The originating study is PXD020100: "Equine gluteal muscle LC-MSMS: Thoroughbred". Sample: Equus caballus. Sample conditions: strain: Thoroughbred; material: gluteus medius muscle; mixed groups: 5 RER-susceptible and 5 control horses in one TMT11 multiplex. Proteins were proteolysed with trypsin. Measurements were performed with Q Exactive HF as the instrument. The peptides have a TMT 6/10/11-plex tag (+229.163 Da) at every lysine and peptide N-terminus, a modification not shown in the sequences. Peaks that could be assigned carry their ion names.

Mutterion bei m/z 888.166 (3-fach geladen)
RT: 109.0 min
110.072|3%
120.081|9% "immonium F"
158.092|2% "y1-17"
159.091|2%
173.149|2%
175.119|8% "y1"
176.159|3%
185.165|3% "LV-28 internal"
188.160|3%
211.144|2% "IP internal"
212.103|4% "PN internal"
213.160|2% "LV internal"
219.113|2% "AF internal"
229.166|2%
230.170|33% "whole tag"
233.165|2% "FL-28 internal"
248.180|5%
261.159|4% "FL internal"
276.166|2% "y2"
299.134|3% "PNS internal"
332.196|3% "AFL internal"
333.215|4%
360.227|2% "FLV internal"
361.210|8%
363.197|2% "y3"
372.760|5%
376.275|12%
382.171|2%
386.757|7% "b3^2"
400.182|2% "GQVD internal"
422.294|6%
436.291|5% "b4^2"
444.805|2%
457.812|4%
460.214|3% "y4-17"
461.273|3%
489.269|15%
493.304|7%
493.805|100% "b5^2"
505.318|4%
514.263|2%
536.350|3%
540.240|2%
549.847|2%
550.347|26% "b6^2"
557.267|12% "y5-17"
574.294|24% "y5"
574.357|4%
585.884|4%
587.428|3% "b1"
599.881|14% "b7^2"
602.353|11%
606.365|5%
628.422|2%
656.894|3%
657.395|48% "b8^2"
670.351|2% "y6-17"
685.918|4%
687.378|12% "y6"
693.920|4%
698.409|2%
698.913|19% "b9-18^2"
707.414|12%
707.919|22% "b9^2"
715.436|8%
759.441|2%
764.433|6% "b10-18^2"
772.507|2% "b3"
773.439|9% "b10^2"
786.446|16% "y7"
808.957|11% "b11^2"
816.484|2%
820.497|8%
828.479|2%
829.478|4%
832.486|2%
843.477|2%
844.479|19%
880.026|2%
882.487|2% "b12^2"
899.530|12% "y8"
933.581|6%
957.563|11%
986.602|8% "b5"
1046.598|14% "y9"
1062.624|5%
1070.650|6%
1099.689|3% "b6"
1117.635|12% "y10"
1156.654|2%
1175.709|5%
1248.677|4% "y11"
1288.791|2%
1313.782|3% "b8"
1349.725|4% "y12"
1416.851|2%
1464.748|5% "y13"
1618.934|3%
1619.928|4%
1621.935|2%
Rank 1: KGQVDLVDTMAFLVIPNSTR
ID confidence: 0.99
Molecular formula: C113[13C]8H202N28[15N]2O34S
Monoisotopic mass: 2661.4930 Da
Matched intensity: 66%
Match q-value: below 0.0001
Source protein: Titin (TTN, A0A5F5PKC5)
Organism: Equus caballus
Observed mass: 2661.476 Da
Probably co-isolated: MQLLEIITTEK, charge 2, m/z 889.03; its peaks: y1 376.275, b2 489.269, y2 505.318, b3 602.353, y3 606.365, y4 707.414, b4 715.436, y5 820.497, b5 844.479, y6 933.581, b6 957.563, y7 1062.624, b7 1070.650, y8 1175.709, y9 1288.791, y10 1416.851